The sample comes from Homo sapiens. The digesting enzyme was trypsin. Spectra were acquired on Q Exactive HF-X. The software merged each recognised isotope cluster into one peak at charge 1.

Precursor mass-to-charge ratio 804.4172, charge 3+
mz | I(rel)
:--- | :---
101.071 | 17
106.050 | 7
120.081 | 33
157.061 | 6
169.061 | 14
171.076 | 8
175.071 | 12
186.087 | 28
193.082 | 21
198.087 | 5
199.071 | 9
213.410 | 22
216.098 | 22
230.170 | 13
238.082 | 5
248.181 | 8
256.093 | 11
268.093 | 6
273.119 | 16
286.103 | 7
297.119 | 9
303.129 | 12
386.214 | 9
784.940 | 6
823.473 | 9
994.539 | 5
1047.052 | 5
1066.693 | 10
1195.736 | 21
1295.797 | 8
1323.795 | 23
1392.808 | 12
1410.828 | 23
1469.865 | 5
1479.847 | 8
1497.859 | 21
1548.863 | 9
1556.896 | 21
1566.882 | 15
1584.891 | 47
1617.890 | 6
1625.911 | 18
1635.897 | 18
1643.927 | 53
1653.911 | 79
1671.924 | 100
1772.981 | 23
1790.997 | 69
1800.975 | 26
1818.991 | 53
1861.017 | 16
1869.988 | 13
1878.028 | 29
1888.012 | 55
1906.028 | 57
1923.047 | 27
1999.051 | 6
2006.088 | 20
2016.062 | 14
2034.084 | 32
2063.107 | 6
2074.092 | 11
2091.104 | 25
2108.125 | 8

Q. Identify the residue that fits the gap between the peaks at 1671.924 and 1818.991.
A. Peak-to-peak difference 147.067; matches phenylalanine (F), residue mass 147.068.

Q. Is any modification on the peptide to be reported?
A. Yes, list a TMT 6/10/11-plex tag on K7.

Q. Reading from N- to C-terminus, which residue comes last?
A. Serine (S)

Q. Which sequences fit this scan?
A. QTRPILK[TMT6plex]EQSSSSFSQGQSS 0.99

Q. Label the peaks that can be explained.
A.
ion	m/z
a(1)	101.071
y(1)	106.050
imm(F)	120.081
y(2)-H2O	175.071
int. QG	186.087
y(2)	193.082
int. QS-H2O	198.087
int. QS	216.098
tag ion	230.170
int. SQG	273.119
y(3)-H2O	303.129
b(3)	386.214
b(7)	1066.693
b(8)	1195.736
a(9)	1295.797
b(9)	1323.795
b(10)-H2O	1392.808
b(10)	1410.828
a(11)	1469.865
b(11)-H2O	1479.847
b(11)	1497.859
a(12)	1556.896
b(12)-H2O	1566.882
b(12)	1584.891
a(13)	1643.927
b(13)-H2O	1653.911
b(13)	1671.924
a(14)	1790.997
b(14)-H2O	1800.975
b(14)	1818.991
a(15)	1878.028
b(15)-H2O	1888.012
b(15)	1906.028
a(16)	2006.088
b(16)-H2O	2016.062
b(16)	2034.084
a(17)	2063.107
b(17)-NH3	2074.092
b(17)	2091.104

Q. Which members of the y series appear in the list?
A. y1 and y2.

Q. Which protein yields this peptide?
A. Keratin, type I cytoskeletal 16 (KRT16, P08779), residues 454 to 473.